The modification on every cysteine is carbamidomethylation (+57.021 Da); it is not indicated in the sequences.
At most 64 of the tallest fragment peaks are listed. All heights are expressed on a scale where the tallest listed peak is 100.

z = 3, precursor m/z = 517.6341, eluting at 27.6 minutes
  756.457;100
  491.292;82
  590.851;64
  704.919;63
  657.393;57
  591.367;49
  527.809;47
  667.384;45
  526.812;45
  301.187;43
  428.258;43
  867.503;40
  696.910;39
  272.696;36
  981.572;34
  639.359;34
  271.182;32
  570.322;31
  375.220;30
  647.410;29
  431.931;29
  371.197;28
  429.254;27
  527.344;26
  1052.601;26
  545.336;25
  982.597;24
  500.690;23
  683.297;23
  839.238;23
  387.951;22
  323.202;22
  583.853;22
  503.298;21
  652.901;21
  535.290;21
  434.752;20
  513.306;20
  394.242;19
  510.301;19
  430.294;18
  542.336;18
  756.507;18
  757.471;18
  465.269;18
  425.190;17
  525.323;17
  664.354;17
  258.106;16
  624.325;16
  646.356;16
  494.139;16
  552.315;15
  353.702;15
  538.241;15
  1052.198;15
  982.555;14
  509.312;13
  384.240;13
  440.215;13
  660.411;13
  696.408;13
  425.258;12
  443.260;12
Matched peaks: 301.187 y_3, 657.393 y_6, 756.457 y_7, 981.572 y_9, 491.292 y_9++, 1052.601 y_10, 526.812 y_10++, 590.851 y_11++, 394.242 y_11+++, 647.410 y_12++, 431.931 y_12+++, 704.919 y_13++, 258.106 b_2, 371.197 b_3, 570.322 b_5, 667.384 b_6, 867.503 y_8-NH3, 696.408 y_13-NH3++, 552.315 b_5-H2O, 440.215 int. PQVD
Match: [Carbamyl]-VDIKAPQVDIKGPK
Posterior probability: 80%
Neutral mass: 1549.880 Da

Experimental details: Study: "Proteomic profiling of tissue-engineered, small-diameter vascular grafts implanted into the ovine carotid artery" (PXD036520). The sample comes from Ovis aries. The protein sample was treated with trypsin for digestion. Source instrument: timsTOF Pro.